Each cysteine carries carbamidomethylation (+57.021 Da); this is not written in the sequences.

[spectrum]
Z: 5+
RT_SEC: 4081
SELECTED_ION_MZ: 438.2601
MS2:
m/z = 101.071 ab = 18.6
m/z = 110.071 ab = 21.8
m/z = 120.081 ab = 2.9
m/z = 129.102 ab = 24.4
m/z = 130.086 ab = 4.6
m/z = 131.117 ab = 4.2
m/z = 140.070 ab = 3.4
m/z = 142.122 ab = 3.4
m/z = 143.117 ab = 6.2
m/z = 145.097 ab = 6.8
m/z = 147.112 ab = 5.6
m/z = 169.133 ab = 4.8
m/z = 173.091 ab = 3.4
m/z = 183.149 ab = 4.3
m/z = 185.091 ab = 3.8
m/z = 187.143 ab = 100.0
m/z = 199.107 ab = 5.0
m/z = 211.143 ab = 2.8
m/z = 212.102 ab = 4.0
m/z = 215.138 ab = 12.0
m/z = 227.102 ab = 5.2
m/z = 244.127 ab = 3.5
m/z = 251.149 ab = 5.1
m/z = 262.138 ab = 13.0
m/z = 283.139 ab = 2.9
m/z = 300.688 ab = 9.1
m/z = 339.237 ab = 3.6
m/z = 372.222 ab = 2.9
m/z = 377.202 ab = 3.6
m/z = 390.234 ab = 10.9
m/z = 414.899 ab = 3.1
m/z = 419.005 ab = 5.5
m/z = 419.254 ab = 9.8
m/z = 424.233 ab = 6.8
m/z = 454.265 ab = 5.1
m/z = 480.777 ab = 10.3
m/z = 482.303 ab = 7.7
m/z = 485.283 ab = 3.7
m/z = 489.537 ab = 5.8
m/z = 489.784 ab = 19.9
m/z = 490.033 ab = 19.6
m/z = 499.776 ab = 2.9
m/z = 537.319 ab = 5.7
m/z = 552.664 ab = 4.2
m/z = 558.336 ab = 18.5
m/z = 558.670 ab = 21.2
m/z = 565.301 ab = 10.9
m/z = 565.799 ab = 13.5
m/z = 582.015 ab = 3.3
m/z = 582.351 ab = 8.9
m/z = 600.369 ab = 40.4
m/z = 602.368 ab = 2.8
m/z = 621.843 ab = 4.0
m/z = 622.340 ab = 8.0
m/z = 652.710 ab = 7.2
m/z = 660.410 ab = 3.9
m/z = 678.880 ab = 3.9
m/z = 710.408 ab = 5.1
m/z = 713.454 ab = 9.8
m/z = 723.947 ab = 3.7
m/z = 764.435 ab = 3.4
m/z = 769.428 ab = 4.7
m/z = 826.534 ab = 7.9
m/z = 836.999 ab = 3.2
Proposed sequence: TLQTAPEKELIHLLPIKDK (prob. 99%)
Formula: C100H171N25O29; Intensity explained: 65%; Backbone bonds with an ion: 11 of 18; From protein: Nucleolar complex protein 3 homolog (NOC3L, Q8WTT2); Species: Homo sapiens; Observed mass: 2186.264 Da; Residues whose order the peaks leave open: T1-L2, Q3-T4, P6-E7, K8-I11, P15-I16
Identified fragments: Q immonium (101.071), H immonium (110.071), y1-H2O (129.102), y1-NH3 (130.086), internal TA-CO (145.097), y1 (147.112), internal TA (173.091), internal LP-CO (183.149), a2 (187.143), internal PE-CO (199.107), internal LP (211.143), b2 (215.138), internal PE (227.102), y2-H2O (244.127), internal IH (251.149), y2 (262.138), y5^2 (300.688), internal PIK (339.237), y3-H2O (372.222), y3 (390.234), internal PIKD (454.265), y8^2 (482.303), y14^3 (558.336), y14^3 iso1 (558.670), y15^3 (582.015), y5 (600.369), internal PEKELI (710.408), y6 (713.454), y12^2 (723.947), y7 (826.534), y14^2 (836.999)

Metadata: Sample origin: Homo sapiens. Recorded for this sample: extract: whole proteome; method: triplex SILAC (light/medium/heavy), basic reversed-phase fractionation, Q Exactive; silac mix: light lenalidomide 1 uM, medium lenalidomide 10 uM, heavy DMSO; fraction: 16. The protease used was trypsin. Fragmentation used: HCD.